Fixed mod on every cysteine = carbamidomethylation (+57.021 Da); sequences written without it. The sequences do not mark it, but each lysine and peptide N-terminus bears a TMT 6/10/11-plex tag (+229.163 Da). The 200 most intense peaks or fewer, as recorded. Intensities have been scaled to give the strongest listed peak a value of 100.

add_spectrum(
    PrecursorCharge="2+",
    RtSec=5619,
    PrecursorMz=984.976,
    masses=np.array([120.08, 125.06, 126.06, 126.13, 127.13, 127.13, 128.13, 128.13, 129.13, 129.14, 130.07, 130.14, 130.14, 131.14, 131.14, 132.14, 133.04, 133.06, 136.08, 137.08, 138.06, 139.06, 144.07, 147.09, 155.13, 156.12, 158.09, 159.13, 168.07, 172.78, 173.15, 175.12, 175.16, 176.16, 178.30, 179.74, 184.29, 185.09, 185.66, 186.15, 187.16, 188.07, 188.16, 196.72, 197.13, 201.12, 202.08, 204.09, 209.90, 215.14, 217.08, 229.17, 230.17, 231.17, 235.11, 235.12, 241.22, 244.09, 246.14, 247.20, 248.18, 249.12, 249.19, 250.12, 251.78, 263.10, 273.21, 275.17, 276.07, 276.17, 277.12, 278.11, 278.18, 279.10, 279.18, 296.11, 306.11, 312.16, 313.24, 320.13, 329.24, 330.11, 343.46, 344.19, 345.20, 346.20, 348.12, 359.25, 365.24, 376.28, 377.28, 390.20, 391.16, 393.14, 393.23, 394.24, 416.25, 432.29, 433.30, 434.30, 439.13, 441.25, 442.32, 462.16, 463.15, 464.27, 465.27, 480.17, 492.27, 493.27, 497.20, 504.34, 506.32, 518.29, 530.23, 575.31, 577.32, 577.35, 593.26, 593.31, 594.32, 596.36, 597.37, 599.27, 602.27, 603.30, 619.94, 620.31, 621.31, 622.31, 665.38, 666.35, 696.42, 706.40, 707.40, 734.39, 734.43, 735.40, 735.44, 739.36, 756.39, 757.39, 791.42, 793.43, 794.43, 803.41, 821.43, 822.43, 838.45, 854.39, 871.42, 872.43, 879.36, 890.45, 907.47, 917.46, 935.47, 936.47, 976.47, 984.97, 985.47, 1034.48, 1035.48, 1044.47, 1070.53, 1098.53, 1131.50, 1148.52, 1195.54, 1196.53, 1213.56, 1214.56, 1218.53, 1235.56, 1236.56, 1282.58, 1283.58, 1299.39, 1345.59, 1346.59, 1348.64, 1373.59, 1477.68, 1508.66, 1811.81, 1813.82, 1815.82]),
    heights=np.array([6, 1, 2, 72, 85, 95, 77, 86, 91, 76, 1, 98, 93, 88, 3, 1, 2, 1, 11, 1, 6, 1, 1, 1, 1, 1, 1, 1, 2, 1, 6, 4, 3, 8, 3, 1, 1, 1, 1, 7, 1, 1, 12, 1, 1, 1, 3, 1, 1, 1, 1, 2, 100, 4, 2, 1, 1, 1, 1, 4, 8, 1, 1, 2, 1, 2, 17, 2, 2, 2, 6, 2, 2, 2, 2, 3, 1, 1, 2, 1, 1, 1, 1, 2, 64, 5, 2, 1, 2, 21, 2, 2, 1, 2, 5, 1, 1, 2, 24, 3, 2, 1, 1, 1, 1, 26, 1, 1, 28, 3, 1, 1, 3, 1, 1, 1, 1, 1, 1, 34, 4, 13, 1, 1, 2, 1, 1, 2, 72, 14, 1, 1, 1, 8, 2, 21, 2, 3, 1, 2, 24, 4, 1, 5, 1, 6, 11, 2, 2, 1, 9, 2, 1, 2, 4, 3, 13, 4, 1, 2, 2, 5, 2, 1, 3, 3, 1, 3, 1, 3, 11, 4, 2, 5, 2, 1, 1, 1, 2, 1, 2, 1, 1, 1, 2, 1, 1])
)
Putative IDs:
* DFELSNYDCYGK (99%)
Theoretical neutral mass: 1967.9341 Da; Explained intensity: 89%; Bond coverage: 11 of 11; From protein: Glycine receptor subunit beta (Glrb, P48168); Protein positions: 429-440; Observed mass: 1967.937 Da
Identified fragments: 376.28 (y1); 433.30 (y2); 596.36 (y3); 756.39 (y4); 871.42 (y5); 1034.48 (y6); 1148.52 (y7); 1235.56 (y8); 1348.64 (y9); 1477.68 (y10); 345.20 (b1); 492.27 (b2); 621.31 (b3); 734.39 (b4); 821.43 (b5); 935.47 (b6); 1098.53 (b7); 1213.56 (b8); 1373.59 (b9); 359.25 (y1-NH3); 854.39 (y5-NH3); 1131.50 (y7-NH3); 1218.53 (y8-NH3); 603.30 (b3-H2O); 803.41 (b5-H2O); 917.46 (b6-H2O); 1195.54 (b8-H2O); 1196.53 (b8-NH3); 464.27 (a2); 593.31 (a3); 706.40 (a4); 793.43 (a5); 907.47 (a6); 1070.53 (a7); 1345.59 (a9); 976.47 (prec-NH3 2+); 984.97 (prec 2+); 201.12 (internal-LS); 202.08 (internal-SN); 249.12 (internal-FE-CO); 250.12 (internal-NY-CO); 276.07 (internal-DC); 277.12 (internal-FE); 278.11 (internal-NY); 279.10 (internal-YD); 390.20 (internal-FEL); 393.14 (internal-NYD); 439.13 (internal-YDC); 480.17 (internal-SNYD); 120.08 (immonium F); 133.04 (immonium C(cam)); 136.08 (immonium Y); 230.17 (cleaved tag); 126.13 (reporter ion); 127.13 (reporter ion); 127.13 (reporter ion); 128.13 (reporter ion); 128.13 (reporter ion); 129.13 (reporter ion); 129.14 (reporter ion); 130.14 (reporter ion); 130.14 (reporter ion); 131.14 (reporter ion); 131.14 (reporter ion); 132.14 (reporter ion M+1); 137.08 (immonium Y M+1); 231.17 (cleaved tag M+1); 346.20 (b1 M+1); 377.28 (y1 M+1); 434.30 (y2 M+1); 465.27 (a2 M+1); 493.27 (b2 M+1); 594.32 (a3 M+1); 597.37 (y3 M+1); 622.31 (b3 M+1); 707.40 (a4 M+1); 735.40 (b4 M+1); 757.39 (y4 M+1); 794.43 (a5 M+1); 822.43 (b5 M+1); 872.43 (y5 M+1); 936.47 (b6 M+1); 985.47 (prec 2+ M+1); 1035.48 (y6 M+1); 1214.56 (b8 M+1); 1236.56 (y8 M+1); 1346.59 (a9 M+1)

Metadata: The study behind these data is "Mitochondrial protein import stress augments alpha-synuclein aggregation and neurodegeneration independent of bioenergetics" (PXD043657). The sample analysed here came from Mus musculus. Sample conditions: material: spinal cord, Triton X-100 insoluble fraction; extract: 0.5% Triton X-100 insoluble fraction. Enzyme used for proteolysis: trypsin. Source instrument: Orbitrap Fusion Lumos.